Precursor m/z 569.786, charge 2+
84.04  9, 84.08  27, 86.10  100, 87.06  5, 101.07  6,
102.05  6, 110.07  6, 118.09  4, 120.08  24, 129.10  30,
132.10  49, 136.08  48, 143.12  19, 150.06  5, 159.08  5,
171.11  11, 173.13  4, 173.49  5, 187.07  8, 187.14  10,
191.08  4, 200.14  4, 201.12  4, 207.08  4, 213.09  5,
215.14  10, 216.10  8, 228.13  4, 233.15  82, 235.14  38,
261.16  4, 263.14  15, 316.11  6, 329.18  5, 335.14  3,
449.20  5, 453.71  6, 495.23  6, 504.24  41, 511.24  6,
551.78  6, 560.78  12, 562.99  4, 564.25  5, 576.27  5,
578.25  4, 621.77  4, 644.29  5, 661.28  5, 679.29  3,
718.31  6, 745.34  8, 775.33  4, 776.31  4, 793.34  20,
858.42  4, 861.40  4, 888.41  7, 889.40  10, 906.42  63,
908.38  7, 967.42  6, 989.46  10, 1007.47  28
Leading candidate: YVGEETNITL, probability 99%
Modified residues: none
Theoretical neutral mass: 1137.5554 Da
Bonds covered: 7 of 9
Protein match: Fibronectin type-III domain-containing protein 3A (FNDC3A, Q9Y2H6)
Location: 325-334
Organism: Homo sapiens
Observed mass: 1137.557 Da
Assignments:
- imm E-18, 84.04
- imm L/I, 86.10
- imm N, 87.06
- imm E, 102.05
- y1, 132.10
- imm Y, 136.08
- GE-28 internal, 159.08
- GE internal, 187.07
- NI-28 internal, 200.14
- y2-18, 215.14
- TN internal, 216.10
- NI internal, 228.13
- y2, 233.15
- a2, 235.14
- b2, 263.14
- GEE internal, 316.11
- TNI internal, 329.18
- b4, 449.20
- precursor-18^2, 560.78
- b5, 578.25
- b6-18, 661.28
- b6, 679.29
- b7-18, 775.33
- b7-17, 776.31
- b7, 793.34
- y8-18, 858.42
- b8-18, 888.41
- b8-17, 889.40
- b8, 906.42
- b9-18, 989.46
- b9, 1007.47

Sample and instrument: The sample was taken from Homo sapiens. The sample: run type: fraction series; strain: SK-N-MC expressing HLA-A*02:01; material: cells; health: Ewing sarcoma; treatment: interferon gamma; dose: 100 IU/mL; time: 24 h; extract: HLA class I peptides (bb7.2 immunoprecipitation); fraction: 10. Was there a digestion step? No, the peptides were measured without protease treatment. Tandem mass spectra were obtained on Orbitrap Fusion by means of HCD fragmentation.